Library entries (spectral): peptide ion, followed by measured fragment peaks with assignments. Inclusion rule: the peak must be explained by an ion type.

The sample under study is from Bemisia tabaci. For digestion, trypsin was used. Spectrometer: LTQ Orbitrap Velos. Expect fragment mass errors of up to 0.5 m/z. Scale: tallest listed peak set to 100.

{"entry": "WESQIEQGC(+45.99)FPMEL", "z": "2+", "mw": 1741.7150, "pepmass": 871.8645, "mz": [489.27, 513.29, 531.23, 616.30, 626.27, 636.29, 644.31, 745.23, 755.30, 773.29, 785.29, 842.24, 843.43, 862.82, 883.25, 901.29, 952.16, 958.27, 970.26, 971.38, 1081.37, 1082.24, 1089.29, 1099.26, 1100.22, 1107.27, 1108.24, 1194.50, 1212.38, 1236.39, 1254.31, 1255.14, 1482.40], "i": [59, 2, 5, 4, 6, 62, 45, 5, 7, 45, 5, 77, 7, 2, 10, 60, 3, 9, 63, 4, 3, 3, 7, 77, 2, 79, 4, 2, 11, 9, 100, 7, 14], "ann": ["y4", "b4-H2O", "b4", "a5", "b5-H2O", "y5", "b5", "a6", "b6-H2O", "b6", "y6", "y7", "y7+i", "precursor-H2O²⁺", "b7-H2O", "b7", "y8-H2O", "b8", "y8", "y8+i", "y9-H2O", "y9-NH3", "b9-H2O", "y9", "y9+i", "b9", "b9+i", "y10-H2O", "y10", "b10-H2O", "b10", "b10+i", "b12"]}
Estimated confidence: high, 99%

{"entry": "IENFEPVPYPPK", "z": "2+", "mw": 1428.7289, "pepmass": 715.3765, "mz": [504.28, 601.38, 616.38, 633.27, 634.35, 797.43, 798.40, 829.38, 830.47, 926.44], "i": [16, 25, 39, 29, 8, 100, 30, 16, 9, 36], "ann": ["y4 or b4", "y5", "b5-NH3", "b5", "b5+i", "y7", "y7+i", "b7", "b7+i", "y8 or b8"]}
Estimated confidence: fairly high, 90%

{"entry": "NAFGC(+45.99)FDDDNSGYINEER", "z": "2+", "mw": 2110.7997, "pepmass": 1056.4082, "mz": [530.16, 547.23, 548.29, 660.32, 661.33, 823.38, 824.46, 862.26, 880.37, 881.37, 890.54, 916.29, 963.95, 967.41, 968.22, 999.47, 1081.28, 1082.38, 1145.27, 1196.39, 1197.42, 1215.32, 1232.26, 1272.21, 1294.31, 1311.41, 1312.27, 1408.48, 1426.41, 1427.42, 1434.23, 1435.23, 1436.22, 1452.27, 1453.31, 1547.38, 1565.37, 1566.23, 1573.48, 1574.47, 1722.56, 1723.38, 1779.49, 1780.52, 1808.44, 1920.59], "i": [9, 50, 9, 53, 8, 25, 11, 8, 38, 19, 14, 8, 100, 28, 9, 14, 17, 12, 10, 25, 12, 10, 12, 7, 6, 24, 15, 7, 37, 9, 6, 17, 6, 8, 9, 6, 30, 11, 15, 8, 9, 8, 29, 28, 7, 6], "ann": ["y4-NH3", "y4", "y4+i", "y5", "y5+i", "y6", "y6+i", "y7-H2O or y14²⁺", "y7", "y7+i", "y15²⁺", "b8", "y16²⁺", "y8", "y8+i", "y17²⁺", "y9", "y9+i", "b10", "y10", "y10+i", "b11-NH3", "b11", "b12-NH3", "y11-NH3", "y11", "y11+i", "y12-H2O", "y12", "y12+i", "b13-H2O", "b13-NH3", "b13-NH3+i", "b13", "b13+i", "b14-H2O", "b14", "b14+i", "y13", "y13+i", "y14", "y14+i", "y15", "y15+i", "b16", "b17-NH3"]}
Estimated confidence: high, 99%